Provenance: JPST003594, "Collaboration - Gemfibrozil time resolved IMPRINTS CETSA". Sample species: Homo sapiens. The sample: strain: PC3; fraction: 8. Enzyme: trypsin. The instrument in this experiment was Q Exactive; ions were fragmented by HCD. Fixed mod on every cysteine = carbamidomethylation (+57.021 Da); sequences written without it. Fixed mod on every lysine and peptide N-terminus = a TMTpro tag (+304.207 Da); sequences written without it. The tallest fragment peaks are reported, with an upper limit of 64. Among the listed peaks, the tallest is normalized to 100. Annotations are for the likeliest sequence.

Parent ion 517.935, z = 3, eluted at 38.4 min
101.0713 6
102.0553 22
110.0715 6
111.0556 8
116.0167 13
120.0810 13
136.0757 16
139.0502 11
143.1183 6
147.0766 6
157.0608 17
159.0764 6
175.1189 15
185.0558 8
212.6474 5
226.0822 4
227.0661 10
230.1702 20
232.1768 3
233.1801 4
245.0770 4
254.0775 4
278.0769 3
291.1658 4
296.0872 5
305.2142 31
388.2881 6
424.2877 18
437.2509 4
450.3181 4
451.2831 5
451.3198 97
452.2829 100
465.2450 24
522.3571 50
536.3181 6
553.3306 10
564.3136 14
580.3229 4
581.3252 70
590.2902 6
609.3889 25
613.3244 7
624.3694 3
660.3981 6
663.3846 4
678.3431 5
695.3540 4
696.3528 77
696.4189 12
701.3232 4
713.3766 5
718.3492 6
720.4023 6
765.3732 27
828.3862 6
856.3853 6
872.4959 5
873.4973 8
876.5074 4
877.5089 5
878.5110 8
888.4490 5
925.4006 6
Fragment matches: 451.3198 y1 +K | 522.3571 y2 +A | 609.3889 y3 +S | 696.4189 y4 +S | 452.2829 b1 +F | 581.3252 b2 +E | 696.3528 b3 +D | 856.3853 b4 +C | 678.3431 b3-H2O | 925.4006 b5-H2O | 424.2877 a1 | 553.3306 a2 | 828.3862 a4 | 159.0764 internal SA | 227.0661 internal ED-H2O | 245.0770 internal ED | 102.0553 Imm-E | 120.0810 Imm-F | 305.2142 whole tag
Leading candidate: FEDCSSAK - 0.90
Mods: only the fixed ones | Chemical formula: C54[13C]14H108N12[15N]4O22S | Matched intensity: 62% | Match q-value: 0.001 | Source protein: ATP-dependent RNA helicase DHX15 (DHX15, O43143) | Location: 223-230 | Species: Homo sapiens